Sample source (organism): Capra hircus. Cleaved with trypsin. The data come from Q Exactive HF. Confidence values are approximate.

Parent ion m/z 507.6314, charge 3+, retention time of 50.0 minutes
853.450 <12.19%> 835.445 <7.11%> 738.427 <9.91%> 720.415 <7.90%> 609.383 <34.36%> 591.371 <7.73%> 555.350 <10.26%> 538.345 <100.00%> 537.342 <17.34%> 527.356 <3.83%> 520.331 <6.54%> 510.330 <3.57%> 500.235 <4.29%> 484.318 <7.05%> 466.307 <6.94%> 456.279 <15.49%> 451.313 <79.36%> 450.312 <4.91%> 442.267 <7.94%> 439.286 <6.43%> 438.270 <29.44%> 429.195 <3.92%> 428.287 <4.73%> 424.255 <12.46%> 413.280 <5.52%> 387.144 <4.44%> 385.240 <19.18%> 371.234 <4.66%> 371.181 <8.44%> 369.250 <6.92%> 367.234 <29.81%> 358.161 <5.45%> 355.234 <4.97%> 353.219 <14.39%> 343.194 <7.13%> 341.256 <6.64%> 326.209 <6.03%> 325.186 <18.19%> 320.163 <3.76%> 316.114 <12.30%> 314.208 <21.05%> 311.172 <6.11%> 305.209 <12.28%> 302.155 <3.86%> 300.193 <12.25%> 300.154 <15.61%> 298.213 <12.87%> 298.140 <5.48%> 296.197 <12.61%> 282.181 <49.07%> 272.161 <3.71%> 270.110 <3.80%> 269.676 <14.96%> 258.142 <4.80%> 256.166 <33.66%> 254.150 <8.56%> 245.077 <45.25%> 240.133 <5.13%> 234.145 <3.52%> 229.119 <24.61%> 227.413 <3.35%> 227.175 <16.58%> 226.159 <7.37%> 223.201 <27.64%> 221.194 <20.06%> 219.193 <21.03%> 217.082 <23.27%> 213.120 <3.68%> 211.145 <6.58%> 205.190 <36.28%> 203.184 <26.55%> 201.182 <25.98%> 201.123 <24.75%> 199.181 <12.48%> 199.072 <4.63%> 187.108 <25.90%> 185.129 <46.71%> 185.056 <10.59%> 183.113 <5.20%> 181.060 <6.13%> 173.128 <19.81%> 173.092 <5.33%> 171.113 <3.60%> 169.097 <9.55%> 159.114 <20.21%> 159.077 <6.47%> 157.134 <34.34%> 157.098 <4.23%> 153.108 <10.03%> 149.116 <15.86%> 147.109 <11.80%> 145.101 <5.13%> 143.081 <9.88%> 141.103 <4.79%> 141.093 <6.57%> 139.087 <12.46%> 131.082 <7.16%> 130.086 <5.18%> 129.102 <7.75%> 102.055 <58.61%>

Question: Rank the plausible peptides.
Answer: VSILAAIDEASK(+304.21)
Estimated confidence: secure, 99%

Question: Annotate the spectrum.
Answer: y1 = 451.31, y1²⁺ = 226.16, y2 = 538.35, y2²⁺ = 269.68, y3 = 609.38, y4 = 738.43, y5 = 853.45, b2 = 187.11, b3 = 300.19, b4 = 413.28, b5 = 484.32, b6 = 555.35, y2-H2O = 520.33, y3-H2O = 591.37, y3-H2O²⁺ = 296.20, y4-H2O = 720.42, y5-H2O = 835.45, b2-H2O = 169.10, b3-H2O = 282.18, b5-H2O = 466.31, b6-H2O = 537.34, a2 = 159.11, a6 = 527.36, internal LAA = 256.17, internal ILA = 298.21, internal AID = 300.15, internal SIL = 314.21, internal DEA = 316.11, internal IDE = 358.16, internal ILAA = 369.25, internal SILA = 385.24, internal AIDE = 429.20, Imm-E = 102.06, cleaved tag = 305.21